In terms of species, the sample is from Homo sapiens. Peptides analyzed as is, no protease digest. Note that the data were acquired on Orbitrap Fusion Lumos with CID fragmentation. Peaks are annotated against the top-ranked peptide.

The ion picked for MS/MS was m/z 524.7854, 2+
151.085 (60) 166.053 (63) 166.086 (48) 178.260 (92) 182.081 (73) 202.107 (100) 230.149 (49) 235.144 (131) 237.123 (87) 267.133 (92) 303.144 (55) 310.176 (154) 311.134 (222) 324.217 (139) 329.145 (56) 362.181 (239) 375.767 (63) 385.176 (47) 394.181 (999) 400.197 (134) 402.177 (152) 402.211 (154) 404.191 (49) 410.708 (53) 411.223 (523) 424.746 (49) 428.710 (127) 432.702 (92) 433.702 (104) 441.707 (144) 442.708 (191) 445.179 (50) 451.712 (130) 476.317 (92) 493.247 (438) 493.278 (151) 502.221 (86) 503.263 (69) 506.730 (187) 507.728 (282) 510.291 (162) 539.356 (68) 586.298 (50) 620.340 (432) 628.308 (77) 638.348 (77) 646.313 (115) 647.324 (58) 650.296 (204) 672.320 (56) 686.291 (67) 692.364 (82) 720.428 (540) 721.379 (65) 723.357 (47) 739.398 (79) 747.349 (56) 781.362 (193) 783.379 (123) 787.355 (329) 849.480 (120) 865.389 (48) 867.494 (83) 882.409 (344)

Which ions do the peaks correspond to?
- 182.081: y1
- 310.176: y2
- 311.134: b3-H2O
- 329.145: b3
- 411.223: y3
- 424.746: y7++
- 510.291: y4
- 539.356: PIVTK internal
- 620.340: b6-H2O
- 638.348: b6
- 720.428: y6
- 739.398: b7
- 849.480: b8-H2O
- 867.494: b8

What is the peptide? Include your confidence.
EAQPIVTKY, 0.99
Probable co-eluting peptide: YVHM(ox)VTHF (2+, m/z 525.25): y1 166.086, y2 303.144, b3 400.197, y3 404.191, y4 503.263, y5 650.296, b6 747.349, y6 787.355